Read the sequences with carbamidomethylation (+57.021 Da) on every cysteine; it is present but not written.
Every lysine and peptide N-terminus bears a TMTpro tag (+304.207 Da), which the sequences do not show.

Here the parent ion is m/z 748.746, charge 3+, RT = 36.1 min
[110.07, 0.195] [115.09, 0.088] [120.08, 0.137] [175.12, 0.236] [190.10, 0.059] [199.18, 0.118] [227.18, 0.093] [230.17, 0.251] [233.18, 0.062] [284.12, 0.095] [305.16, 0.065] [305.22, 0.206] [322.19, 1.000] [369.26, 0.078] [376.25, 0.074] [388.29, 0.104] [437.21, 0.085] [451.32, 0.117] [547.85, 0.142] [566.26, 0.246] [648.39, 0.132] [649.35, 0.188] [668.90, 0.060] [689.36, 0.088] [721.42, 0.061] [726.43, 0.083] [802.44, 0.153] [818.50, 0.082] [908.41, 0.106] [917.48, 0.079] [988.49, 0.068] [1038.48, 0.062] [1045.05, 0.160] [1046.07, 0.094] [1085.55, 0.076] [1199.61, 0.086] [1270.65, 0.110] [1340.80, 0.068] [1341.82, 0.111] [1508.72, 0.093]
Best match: KAGTQIENIDEDFR
Certainty: firm, 99%
Modifications: only the fixed ones
Chemical formula: C85[13C]14H160N22[15N]4O32
Calculated monoisotopic mass: 2243.2043 Da
Backbone bonds with an ion: 7 of 13
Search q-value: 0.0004
Precursor neutral mass: 2243.216 Da
Peaks accounted for: y1 = 175.12, y2 = 322.19, y3 = 437.21, y4 = 566.26, y7 = 908.41, b1^2+ = 369.26, b5^2+ = 547.85, y2-NH3 = 305.16, imm. F = 120.08, cleaved tag = 305.22

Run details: Taxonomy: Mus musculus. Protease: trypsin. Acquisition instrument: Orbitrap Fusion Lumos.